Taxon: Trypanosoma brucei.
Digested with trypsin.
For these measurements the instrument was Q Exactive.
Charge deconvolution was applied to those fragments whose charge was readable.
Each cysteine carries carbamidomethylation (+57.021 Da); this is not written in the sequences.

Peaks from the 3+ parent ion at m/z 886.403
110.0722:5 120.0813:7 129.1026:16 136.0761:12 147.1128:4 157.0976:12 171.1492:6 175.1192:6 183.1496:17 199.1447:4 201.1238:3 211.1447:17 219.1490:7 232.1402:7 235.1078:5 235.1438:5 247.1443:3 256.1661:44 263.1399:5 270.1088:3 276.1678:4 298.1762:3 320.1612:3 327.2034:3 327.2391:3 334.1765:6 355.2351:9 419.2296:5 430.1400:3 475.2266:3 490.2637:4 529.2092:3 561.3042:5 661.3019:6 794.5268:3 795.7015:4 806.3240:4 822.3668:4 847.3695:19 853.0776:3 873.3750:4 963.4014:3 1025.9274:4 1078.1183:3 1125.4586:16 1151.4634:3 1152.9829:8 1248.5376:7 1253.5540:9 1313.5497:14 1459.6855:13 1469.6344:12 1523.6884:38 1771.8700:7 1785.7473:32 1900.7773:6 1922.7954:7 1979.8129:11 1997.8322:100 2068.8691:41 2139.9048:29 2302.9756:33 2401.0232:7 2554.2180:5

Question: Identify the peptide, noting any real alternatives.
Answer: GVVVYAAPDGCVSEKYDGEWNEGR 0.99

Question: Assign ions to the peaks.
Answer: {"y1": 175.12, "y2": 232.14, "y4": 475.23, "y5": 661.30, "y7": 847.37, "y9": 1125.46, "y10": 1253.55, "y12": 1469.63, "y15": 1785.75, "y16": 1900.78, "y17": 1997.83, "y18": 2068.87, "y19": 2139.90, "y20": 2302.98, "b2": 157.10, "b3": 256.17, "b4": 355.24, "y17-H2O": 1979.81, "y18-H2O++": 1025.93, "a2": 129.10, "a4": 327.24, "internal VV-CO": 171.15, "internal VV": 199.14, "internal YA": 235.11, "internal VY-CO": 235.14, "internal VY": 263.14, "internal PDG": 270.11, "internal VYA": 334.18, "internal PDGC": 430.14, "internal PDGCV": 529.21, "Imm-Y": 136.08}

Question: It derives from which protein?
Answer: MORN repeat-containing protein 1 (Tb06.26G9.330, Q587D3), residues 131 to 154.

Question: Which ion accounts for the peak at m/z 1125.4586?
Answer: The ion observed at m/z 1125.4586 is y9. It represents the last 9 residues (YDGEWNEGR), charge 1+.

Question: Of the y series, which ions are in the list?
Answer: y1, y2, y4, y5, y7, y9, y10, y12, y15, y16, y17, y18, y19 and y20.